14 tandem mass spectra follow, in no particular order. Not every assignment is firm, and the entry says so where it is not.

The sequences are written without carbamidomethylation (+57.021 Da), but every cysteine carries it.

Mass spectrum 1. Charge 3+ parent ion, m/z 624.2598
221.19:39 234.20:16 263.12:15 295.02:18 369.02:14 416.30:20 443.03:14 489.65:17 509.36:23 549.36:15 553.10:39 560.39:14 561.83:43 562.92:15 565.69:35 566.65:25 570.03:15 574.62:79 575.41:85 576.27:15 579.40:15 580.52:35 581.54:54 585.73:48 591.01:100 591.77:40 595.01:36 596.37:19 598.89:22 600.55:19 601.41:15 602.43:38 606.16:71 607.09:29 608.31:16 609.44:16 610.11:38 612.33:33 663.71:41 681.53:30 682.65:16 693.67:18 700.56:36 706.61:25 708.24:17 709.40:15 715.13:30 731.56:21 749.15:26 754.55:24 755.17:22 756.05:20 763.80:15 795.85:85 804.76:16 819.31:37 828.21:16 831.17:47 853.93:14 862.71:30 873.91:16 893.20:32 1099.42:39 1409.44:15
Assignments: 234.20 (y2 +SK); 831.17 (y7); 416.30 (y7^2); 489.65 (y8^2 +F); 561.83 (y10^2 +SG); 804.76 (y14^2); 263.12 (b2 +YV); 749.15 (b6); 893.20 (b8 +SG); 1409.44 (b12); 755.17 (b13^2 +V); 819.31 (b14^2 +E); 862.71 (b15^2 +S); 509.36 (y9-18^2); 598.89 (b11-98^2)
ID: YVEDLESGFS(+79.97)SDVESK - likely, 65%; YVEDLESGFSS(+79.97)DVESK - unlikely, 25%
The peaks do not settle the modification site.

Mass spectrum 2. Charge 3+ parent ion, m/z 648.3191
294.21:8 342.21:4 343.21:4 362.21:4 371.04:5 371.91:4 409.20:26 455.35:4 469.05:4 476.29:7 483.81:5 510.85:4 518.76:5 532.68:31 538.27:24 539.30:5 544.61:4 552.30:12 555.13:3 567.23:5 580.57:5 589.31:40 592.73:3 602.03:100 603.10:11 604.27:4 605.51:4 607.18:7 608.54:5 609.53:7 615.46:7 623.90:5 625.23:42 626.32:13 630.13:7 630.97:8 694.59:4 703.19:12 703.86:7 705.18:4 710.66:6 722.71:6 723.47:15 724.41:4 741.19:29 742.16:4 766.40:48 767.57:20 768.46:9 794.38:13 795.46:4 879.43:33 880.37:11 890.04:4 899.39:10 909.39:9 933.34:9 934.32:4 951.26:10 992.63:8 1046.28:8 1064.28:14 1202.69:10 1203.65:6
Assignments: 294.21 (y2 +FK); 409.20 (y3 +D); 538.27 (y4 +E); 766.40 (y6 +DI); 879.43 (y7 +L); 992.63 (y8 +I); 1202.69 (y10 +PL); 602.03 (y10^2); 342.21 (b3 +SS(+79.97)S); 555.13 (b5 +VN); 741.19 (b7 +SV); 951.26 (b9 +PL); 476.29 (b9^2); 532.68 (b10^2 +I); 589.31 (b11^2 +L); 703.19 (b13^2 +DI); 899.39 (b16^2 +EDF); 343.21 (b4-98); 625.23 (b6-17); 933.34 (b9-18); 483.81 (b10-98^2); 539.30 (y4 M+1); 626.32 (b6-17 M+1); 742.16 (b7 M+1); 767.57 (y6 M+1); 880.37 (y7 M+1); 934.32 (b9-18 M+1); 1203.65 (y10 M+1)
ID: SS(+79.97)SVNSVPLILDIEDFK - unlikely, 35%; S(+79.97)SSVNSVPLILDIEDFK - unlikely, 30%; SSS(+79.97)VNSVPLILDIEDFK - unlikely, 30%
The peaks do not settle the modification site.

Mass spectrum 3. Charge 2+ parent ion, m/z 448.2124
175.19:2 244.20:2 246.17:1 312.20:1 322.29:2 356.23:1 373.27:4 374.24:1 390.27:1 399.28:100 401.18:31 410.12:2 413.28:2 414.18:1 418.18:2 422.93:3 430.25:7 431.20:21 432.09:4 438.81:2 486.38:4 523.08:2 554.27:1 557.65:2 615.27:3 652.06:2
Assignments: 373.27 (y3 +EPK); 486.38 (y4 +I); 615.27 (y5 +E); 410.12 (b3 +S(+79.97)LE); 312.20 (b3-98); 554.27 (b5-98); 399.28 (precursor-98^2)
ID: S(+79.97)LEIEPK - probable, 95%
Theoretical neutral mass: 894.4100 Da
Matched intensity: 57%

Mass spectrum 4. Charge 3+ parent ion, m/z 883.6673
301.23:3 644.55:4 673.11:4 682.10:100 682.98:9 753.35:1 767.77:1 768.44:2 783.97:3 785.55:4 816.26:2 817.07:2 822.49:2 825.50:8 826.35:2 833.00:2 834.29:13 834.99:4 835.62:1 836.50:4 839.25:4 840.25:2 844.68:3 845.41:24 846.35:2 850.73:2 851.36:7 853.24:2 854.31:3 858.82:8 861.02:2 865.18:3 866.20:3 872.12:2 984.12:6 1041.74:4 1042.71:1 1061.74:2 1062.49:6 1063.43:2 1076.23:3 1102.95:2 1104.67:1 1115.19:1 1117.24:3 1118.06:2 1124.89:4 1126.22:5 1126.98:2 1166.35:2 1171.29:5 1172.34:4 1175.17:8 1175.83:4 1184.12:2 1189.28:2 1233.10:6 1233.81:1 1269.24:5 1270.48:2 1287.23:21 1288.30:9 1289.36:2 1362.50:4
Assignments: 301.23 (y3 +PQG); 1362.50 (y12); 682.10 (y12^2); 825.50 (y15^2 +DGD); 1124.89 (y20^2); 1233.10 (y22^2 +DT); 1287.23 (b12); 858.82 (b23^3); 1184.12 (y22-98^2); 1189.28 (b12-98); 1269.24 (b12-18); 1175.17 (b21^2 or y21^2); 1288.30 (b12 M+1)
ID: LADTS(+79.97)DGEMDGDPPYSHDHPMPQG - probable, 85%; LADT(+79.97)SDGEMDGDPPYSHDHPMPQG - unlikely, 5%
The peaks do not settle the modification site.
Theoretical neutral mass: 2647.9833 Da
Matched intensity: 50%

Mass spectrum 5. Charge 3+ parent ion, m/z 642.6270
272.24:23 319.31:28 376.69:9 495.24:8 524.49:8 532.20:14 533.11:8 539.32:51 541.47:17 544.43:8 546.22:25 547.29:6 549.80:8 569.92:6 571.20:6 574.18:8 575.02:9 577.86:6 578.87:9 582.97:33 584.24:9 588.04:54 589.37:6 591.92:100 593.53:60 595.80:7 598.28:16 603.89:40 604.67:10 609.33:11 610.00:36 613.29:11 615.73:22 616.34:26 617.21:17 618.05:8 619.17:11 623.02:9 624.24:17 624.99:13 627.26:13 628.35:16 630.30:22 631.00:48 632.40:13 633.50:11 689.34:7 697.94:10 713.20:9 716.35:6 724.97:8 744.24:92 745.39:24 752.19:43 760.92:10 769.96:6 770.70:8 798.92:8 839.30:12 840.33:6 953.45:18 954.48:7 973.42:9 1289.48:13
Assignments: 272.24 (y2 +PR); 319.31 (y5^2 +PTS(+79.97)); 752.19 (y6 +D); 376.69 (y6^2); 839.30 (y7 +S); 953.45 (y8 +N); 541.47 (y9^2 +Q); 591.92 (y10^2 +T); 697.94 (y12^2 +LV); 532.20 (b5); 973.42 (b9); 544.43 (b10^2 +N); 588.04 (b11^2 +S); 1289.48 (b12 +D); 539.32 (y5-98); 619.17 (y5-18); 632.40 (y11-18^2); 627.26 (b6-18); 578.87 (b11-18^2); 716.35 (a7); 744.24 (b7 or b14^2); 610.00 (precursor-98^3); 840.33 (y7 M+1); 954.48 (y8 M+1)
ID: APEYALVTQNSDPTS(+79.97)PR - probable, 85%; APEYALVTQNSDPT(+79.97)SPR - unlikely, 10%
The peaks do not settle the modification site.
Theoretical neutral mass: 1924.8568 Da
Matched intensity: 51%

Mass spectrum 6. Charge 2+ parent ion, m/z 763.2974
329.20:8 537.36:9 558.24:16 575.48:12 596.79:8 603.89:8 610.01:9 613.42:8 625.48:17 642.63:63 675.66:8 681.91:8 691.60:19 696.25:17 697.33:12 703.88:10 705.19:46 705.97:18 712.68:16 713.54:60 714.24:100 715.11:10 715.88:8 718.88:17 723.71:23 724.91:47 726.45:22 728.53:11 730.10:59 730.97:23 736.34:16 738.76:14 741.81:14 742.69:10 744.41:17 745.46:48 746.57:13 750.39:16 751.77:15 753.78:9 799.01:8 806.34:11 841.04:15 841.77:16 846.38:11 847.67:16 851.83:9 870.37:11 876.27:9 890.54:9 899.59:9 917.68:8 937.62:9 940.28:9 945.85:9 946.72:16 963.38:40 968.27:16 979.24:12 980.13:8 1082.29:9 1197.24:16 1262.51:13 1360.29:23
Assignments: 558.24 (y4); 724.91 (b8); 968.27 (b11 +SGV); 1082.29 (b12 +N); 1197.24 (b13 +D); 1360.29 (b14 +Y); 696.25 (y6-18); 870.37 (b11-98); 1262.51 (b14-98); 329.20 (y2 or a4)
ID: TVGVGS(+79.97)GSSGVNDYM(+15.99) - likely, 80%; T(+79.97)VGVGSGSSGVNDYM(+15.99) - unlikely, 15%
The peaks do not settle the modification site.

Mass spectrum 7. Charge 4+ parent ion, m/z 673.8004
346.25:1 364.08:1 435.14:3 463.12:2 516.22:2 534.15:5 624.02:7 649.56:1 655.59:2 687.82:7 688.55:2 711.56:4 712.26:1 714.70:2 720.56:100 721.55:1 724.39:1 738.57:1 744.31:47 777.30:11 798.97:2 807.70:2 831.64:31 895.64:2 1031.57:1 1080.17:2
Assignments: 720.56 (y19^3); 777.30 (y21^3 +VA); 831.64 (y22^3 +Y); 534.15 (b5); 711.56 (y20-98^3); 516.22 (b5-18); 435.14 (a4); 744.31 (y20^3 or y21-98^3)
ID: VTYVAPPRPPS(+79.97)PVHEGSEEGSS(+79.97)PR - likely, 65%; VTYVAPPRPPS(+79.97)PVHEGSEEGS(+79.97)SPR - unlikely, 15%
The peaks do not settle the modification site.

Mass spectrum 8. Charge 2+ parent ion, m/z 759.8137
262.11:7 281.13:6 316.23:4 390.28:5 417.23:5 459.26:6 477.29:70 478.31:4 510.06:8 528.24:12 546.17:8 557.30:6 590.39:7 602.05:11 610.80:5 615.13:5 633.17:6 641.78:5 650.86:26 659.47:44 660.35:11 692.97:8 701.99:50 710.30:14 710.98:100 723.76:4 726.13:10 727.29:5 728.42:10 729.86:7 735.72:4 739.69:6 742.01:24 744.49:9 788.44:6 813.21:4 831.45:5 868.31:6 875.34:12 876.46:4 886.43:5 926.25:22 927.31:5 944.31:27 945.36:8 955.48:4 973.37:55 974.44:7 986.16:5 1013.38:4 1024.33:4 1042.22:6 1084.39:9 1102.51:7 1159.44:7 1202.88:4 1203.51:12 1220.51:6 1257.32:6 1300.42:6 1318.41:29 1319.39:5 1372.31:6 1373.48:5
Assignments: 262.11 (y2 +DK); 390.28 (y3 +Q); 477.29 (y4 +S); 590.39 (y5 +I); 886.43 (y7 +ES(+79.97)); 973.37 (y8 +S); 1102.51 (y9 +E); 1203.51 (y10 +T); 602.05 (y10^2); 1318.41 (y11 +D); 316.23 (b3 +SID); 417.23 (b4 +T); 546.17 (b5 +E); 633.17 (b6 +S); 1042.22 (b9 +ES(+79.97)I); 1257.32 (b11 +SQ); 1372.31 (b12 +D); 459.26 (y4-18); 659.47 (y6-98); 788.44 (y7-98); 868.31 (y7-18); 875.34 (y8-98); 955.48 (y8-18); 1084.39 (y9-18); 1220.51 (y11-98); 1300.42 (y11-18); 610.80 (y11-98^2); 650.86 (y11-18^2); 528.24 (b5-18); 615.13 (b6-18); 744.49 (b7-18); 831.45 (b8-98); 944.31 (b9-98); 1024.33 (b9-18); 1159.44 (b11-98); 710.98 (precursor-98^2); 478.31 (y4 M+1); 660.35 (y6-98 M+1); 876.46 (y8-98 M+1); 945.36 (b9-98 M+1); 974.44 (y8 M+1); 1319.39 (y11 M+1); 1373.48 (b12 M+1)
ID: SIDTESES(+79.97)ISQDK - confident, 98%
Theoretical neutral mass: 1517.6134 Da
Matched intensity: 74%

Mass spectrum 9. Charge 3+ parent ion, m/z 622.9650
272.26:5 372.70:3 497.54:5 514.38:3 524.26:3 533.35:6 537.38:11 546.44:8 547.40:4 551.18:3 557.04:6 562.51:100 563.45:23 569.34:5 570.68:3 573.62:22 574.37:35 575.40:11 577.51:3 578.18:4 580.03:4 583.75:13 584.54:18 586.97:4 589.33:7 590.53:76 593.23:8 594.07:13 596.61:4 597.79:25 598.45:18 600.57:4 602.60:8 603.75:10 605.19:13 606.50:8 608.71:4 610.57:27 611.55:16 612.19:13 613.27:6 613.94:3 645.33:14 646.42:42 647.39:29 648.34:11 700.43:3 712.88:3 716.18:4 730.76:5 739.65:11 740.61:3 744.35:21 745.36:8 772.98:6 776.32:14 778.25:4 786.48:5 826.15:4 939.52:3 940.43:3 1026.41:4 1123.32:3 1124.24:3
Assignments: 574.37 (y6); 645.33 (y7 +A); 776.32 (y8 +M); 939.52 (y9 +Y); 1026.41 (y10 +S); 562.51 (y11^2 +P); 786.48 (y15^2); 744.35 (b6); 546.44 (b9^2 +PSY); 612.19 (b10^2 +M); 533.35 (b5-98); 646.42 (b6-98); 497.54 (b9-98^2); 537.38 (b9-18^2); 598.45 (b11-98^2); 590.53 (precursor-98^3); 575.40 (y6 M+1); 745.36 (b6 M+1)
ID: KS(+79.97)PTHIPSYMAPTASAK - confident, 98%
Theoretical neutral mass: 1865.8747 Da
Matched intensity: 51%

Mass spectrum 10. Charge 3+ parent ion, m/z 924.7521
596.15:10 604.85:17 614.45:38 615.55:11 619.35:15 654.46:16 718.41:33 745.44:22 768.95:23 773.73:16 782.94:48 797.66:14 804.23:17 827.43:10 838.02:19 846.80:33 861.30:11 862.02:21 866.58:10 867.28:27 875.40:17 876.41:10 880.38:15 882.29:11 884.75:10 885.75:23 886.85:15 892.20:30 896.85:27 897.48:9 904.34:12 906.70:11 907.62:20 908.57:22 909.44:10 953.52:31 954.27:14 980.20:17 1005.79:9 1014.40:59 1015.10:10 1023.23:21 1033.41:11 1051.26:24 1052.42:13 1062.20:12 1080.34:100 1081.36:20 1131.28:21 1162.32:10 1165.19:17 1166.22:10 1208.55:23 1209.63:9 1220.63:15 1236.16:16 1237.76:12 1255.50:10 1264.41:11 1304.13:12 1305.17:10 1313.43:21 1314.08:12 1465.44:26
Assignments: 614.45 (y6); 745.44 (y7 +M); 908.57 (y8 +Y); 1080.34 (y10 +GD); 1208.55 (y11 +Q); 604.85 (y11^2); 654.46 (y12^2 +V); 718.41 (y13^2 +Q); 768.95 (y14^2 +T); 804.23 (y15^2 +A); 861.30 (y16^2 +N); 896.85 (y17^2 +A); 953.52 (y18^2 +L); 1131.28 (y21^2 +PEE); 867.28 (b8); 980.20 (b9 +L); 1051.26 (b10 +A); 1165.19 (b11 +N); 1465.44 (b14 +ATQ); 782.94 (b15^2 +V); 846.80 (b16^2 +Q); 875.40 (b17^2 +G); 1014.40 (b19^2 +DY); 1220.63 (b23^2); 882.29 (b9-98); 1023.23 (y9 or a10); 1264.41 (b25-98^2 or b24^2); 1313.43 (b25^2 or y24-18^2); 892.20 (precursor-98^3); 615.55 (y6 M+1); 909.44 (y8 M+1); 1052.42 (b10 M+1); 1081.36 (y10 M+1); 1166.22 (b11 M+1); 1209.63 (y11 M+1)
ID: AGDST(+79.97)PEELANATQVQGDYMPIASVK - possible, 60%; AGDS(+79.97)TPEELANATQVQGDYMPIASVK - possible, 40%
The peaks do not settle the modification site.

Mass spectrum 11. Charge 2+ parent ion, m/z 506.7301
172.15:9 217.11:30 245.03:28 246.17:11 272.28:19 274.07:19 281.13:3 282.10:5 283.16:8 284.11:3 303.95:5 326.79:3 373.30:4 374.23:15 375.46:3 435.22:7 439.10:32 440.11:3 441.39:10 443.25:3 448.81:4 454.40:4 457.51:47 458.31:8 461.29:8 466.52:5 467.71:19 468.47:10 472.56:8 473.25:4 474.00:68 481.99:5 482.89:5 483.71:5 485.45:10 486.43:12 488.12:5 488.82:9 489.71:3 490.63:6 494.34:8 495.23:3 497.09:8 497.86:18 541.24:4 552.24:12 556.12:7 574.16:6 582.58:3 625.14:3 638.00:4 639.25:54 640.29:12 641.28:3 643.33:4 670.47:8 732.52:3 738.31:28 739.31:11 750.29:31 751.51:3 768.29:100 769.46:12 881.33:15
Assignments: 272.28 (y2 +PR); 439.10 (y3 +S(+79.97)); 552.24 (y4 +I); 639.25 (y5 +S); 768.29 (y6 +E); 881.33 (y7 +L); 441.39 (y7^2); 245.03 (b2 +ML); 374.23 (b3 +E); 461.29 (b4 +S); 574.16 (b5 +I); 541.24 (y5-98); 443.25 (b4-18); 643.33 (b6-98); 217.11 (a2); 457.51 (precursor-98^2); 497.86 (precursor-18^2); 440.11 (y3 M+1); 640.29 (y5 M+1); 769.46 (y6 M+1)
ID: MLESIS(+79.97)PR - confident, 99%
Theoretical neutral mass: 1011.4460 Da
Matched intensity: 52%

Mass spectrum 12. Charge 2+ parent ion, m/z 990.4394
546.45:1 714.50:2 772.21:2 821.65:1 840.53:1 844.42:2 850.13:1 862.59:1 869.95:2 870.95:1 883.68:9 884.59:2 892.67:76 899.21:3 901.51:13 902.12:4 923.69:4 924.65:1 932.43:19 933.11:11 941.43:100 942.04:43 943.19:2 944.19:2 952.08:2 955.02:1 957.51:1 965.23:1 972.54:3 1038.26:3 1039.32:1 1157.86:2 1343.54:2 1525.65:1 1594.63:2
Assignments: 1343.54 (y11); 869.95 (y14^2 +DLS(+79.97)); 1038.26 (b9); 844.42 (y7-98); 1525.65 (y13-98); 1594.63 (b14-98); 941.43 (precursor-98^2)
ID: LKDLS(+79.97)ASQDS(+79.97)TKEELR - possible, 55%; LKDLS(+79.97)ASQDST(+79.97)KEELR - unlikely, 20%; LKDLS(+79.97)AS(+79.97)QDSTKEELR - unlikely, 10%; LKDLSAS(+79.97)QDS(+79.97)TKEELR - unlikely, 5%
The peaks do not settle the modification site.

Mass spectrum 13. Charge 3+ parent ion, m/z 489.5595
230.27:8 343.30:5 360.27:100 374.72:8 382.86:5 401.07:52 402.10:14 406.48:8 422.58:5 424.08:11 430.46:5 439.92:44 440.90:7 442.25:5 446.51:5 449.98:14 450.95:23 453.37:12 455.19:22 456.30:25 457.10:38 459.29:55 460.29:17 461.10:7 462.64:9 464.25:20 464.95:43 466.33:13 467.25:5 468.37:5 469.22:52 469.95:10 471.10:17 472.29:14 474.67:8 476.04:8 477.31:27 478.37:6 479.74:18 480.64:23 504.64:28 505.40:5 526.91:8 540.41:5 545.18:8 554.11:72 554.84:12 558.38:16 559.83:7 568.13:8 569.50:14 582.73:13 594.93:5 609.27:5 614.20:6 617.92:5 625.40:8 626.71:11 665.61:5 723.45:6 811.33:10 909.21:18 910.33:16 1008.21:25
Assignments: 360.27 (y3 +GQR); 459.29 (y4 +V); 230.27 (y4^2); 558.38 (y5 +V); 723.45 (b6); 909.21 (b8 +GE); 455.19 (b8^2); 504.64 (b9^2 +V); 554.11 (b10^2 +V); 582.73 (b11^2 +G); 442.25 (y4-17); 540.41 (y5-18); 625.40 (b6-98); 811.33 (b8-98); 406.48 (b8-98^2); 457.10 (precursor-98^3); 460.29 (y4 M+1)
ID: VAS(+79.97)EQQGEVVGQR - confident, 99%
Theoretical neutral mass: 1465.6562 Da
Matched intensity: 39%

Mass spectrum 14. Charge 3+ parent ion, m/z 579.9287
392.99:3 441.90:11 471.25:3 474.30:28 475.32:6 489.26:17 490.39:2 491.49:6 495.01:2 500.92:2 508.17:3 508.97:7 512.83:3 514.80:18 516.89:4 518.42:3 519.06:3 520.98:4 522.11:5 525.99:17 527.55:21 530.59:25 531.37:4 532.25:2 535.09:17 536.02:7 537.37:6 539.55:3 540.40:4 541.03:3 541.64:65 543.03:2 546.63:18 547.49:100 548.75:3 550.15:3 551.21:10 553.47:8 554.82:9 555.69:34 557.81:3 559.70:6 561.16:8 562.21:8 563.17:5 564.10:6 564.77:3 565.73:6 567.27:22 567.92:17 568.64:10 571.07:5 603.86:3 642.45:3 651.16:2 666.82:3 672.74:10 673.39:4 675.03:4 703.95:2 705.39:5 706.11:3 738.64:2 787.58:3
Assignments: 489.26 (y5); 551.21 (y14^3); 441.90 (b7^2); 474.30 (b4-98); 547.49 (precursor-98^3); 475.32 (b4-98 M+1); 490.39 (y5 M+1)
ID: SFRT(+79.97)PGRVST(+79.97)PTGSK - unlikely, 25%; SFRT(+79.97)PGRVS(+79.97)TPTGSK - unlikely, 20%; S(+79.97)FRTPGRVST(+79.97)PTGSK - unlikely, 20%; S(+79.97)FRTPGRVS(+79.97)TPTGSK - unlikely, 15%
The peaks do not settle the modification site.

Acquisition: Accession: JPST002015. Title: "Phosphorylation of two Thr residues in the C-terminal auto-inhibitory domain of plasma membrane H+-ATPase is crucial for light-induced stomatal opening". The sample originates from Arabidopsis thaliana. Protein digestion was performed with trypsin. Instrument for these spectra: LTQ Orbitrap. Fragments were measured at unit resolution, so match them within 0.5 m/z.